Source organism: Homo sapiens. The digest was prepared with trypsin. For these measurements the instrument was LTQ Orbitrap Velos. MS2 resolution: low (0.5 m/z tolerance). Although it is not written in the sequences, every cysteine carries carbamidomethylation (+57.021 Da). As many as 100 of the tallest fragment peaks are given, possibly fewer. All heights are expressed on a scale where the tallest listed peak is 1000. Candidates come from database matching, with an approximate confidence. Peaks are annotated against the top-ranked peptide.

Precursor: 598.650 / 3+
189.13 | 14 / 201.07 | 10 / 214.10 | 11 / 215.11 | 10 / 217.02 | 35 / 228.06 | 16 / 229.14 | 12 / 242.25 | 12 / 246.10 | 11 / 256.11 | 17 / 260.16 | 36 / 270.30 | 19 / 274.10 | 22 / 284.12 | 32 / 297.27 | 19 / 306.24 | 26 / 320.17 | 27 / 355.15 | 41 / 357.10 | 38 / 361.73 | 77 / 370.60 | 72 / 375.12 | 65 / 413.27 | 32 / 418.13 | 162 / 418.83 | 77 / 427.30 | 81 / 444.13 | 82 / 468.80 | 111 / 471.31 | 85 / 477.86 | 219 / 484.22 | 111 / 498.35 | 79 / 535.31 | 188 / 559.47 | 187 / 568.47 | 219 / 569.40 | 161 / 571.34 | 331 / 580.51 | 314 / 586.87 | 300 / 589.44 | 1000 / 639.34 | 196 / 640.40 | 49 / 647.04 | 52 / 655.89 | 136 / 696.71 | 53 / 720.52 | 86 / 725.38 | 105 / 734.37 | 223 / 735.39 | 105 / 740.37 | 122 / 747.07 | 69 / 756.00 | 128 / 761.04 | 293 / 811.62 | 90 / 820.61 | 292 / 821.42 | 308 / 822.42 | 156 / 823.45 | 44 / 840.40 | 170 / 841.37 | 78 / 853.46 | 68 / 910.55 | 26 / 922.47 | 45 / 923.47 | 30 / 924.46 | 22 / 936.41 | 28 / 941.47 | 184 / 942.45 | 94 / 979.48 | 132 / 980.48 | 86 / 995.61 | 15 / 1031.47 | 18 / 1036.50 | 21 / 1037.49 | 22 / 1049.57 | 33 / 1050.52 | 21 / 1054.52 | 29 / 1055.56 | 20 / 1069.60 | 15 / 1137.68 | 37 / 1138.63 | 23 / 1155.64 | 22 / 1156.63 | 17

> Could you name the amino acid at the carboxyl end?
Lysine, i.e. K.

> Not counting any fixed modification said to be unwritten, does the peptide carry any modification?
Yes; a heavy SILAC label on R1 and a heavy SILAC label on K16.

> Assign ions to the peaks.
y2 +EK(+8) = 284.12, y4 +EA = 484.22, y6 +LQ = 725.38, y7 +D = 840.40, y8 +T = 941.47, y8++ = 471.31, y9 +L = 1054.52, y10 +T = 1155.64, b6 = 639.34, b6++ = 320.17, b7 +T = 740.37, b8 +L = 853.46, b8++ = 427.30, b9++ +T = 477.86, b10 +D = 1069.60, b10++ = 535.31, b12++ +LQ = 655.89, b14++ +EA = 756.00, b15++ +E = 820.61, y9-H2O = 1036.50, y9-NH3 = 1037.49, b8-H2O++ = 418.13, b9-H2O++ = 468.80, b15-H2O++ = 811.62, y13++ or b13++ = 720.52, b6 isotope = 640.40, y7 isotope = 841.37, y8 isotope = 942.45, y9 isotope = 1055.56, y10 isotope = 1156.63

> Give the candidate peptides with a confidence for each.
R(+10)STQGVTLTDLQEAEK(+8) (very strong, 99%)

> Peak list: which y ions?
y2, y4, y6, y7, y8, y9 and y10.